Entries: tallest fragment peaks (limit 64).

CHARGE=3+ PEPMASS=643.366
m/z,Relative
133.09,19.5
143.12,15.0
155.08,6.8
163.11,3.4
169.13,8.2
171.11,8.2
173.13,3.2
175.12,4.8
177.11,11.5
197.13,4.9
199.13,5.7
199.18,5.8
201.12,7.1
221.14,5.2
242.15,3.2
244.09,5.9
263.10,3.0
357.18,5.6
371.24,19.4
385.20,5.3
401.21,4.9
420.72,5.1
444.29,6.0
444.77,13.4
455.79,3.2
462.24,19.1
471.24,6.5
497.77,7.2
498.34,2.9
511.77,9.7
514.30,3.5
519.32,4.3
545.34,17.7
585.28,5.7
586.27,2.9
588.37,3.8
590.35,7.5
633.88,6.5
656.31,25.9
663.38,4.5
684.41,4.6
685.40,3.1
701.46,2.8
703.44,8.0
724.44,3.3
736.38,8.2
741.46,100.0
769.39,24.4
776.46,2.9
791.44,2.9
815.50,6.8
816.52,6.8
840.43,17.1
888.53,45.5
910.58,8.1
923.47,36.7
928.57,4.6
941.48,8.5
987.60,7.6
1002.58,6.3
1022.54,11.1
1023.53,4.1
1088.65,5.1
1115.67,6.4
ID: IGPME[Carbamidomethyl]AIATVFPVTGLVR (doubtful, 30%); IGPM[Carbamidomethyl]EAIATVFPVTGLVR (doubtful, 20%); [Carbamidomethyl]-IGPMEAIATVFPVTGLVR (doubtful, 20%)
Observed mass: 1927.076 Da
Ion assignments, assuming the first: y(1) +R (175.12); y(4) +GLV (444.29); y(5) +T (545.34); y(7) +PV (741.46); y(7)(2+) (371.24); y(8) +F (888.53); y(8)(2+) (444.77); y(9) +V (987.60); y(10) +T (1088.65); b(2) +IG (171.11); b(5) +PME[Carbamidomethyl] (585.28); b(6) +A (656.31); b(7) +I (769.39); b(8) +A (840.43); b(9) +T (941.48); y(7)-NH3 (724.44); b(9)-H2O (923.47); b(10)-H2O (1022.54); a(2) (143.12); internal GP (155.08); internal PV-CO (169.13); internal TV-CO (173.13); internal PV (197.13); internal TV (201.12)

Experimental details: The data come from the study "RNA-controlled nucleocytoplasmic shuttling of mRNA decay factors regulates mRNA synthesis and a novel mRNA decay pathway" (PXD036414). This one is from Saccharomyces cerevisiae. The study asks how nucleocytoplasmic shuttling of the yeast mRNA decay factor Xrn1, imported by the karyopherin Kap120 through two nuclear localization sequences, controls mRNA synthesis and decay. Proteomics runs profile the interactome of FLAG-tagged Xrn1 purified from yeast. The sample: treatment: anti-FLAG pull-down (bait Xrn1-FLAG); extract: SDS-PAGE in-gel tryptic digest. Protease for the digest: trypsin. Acquisition details: instrument Q Exactive, fragmentation HCD.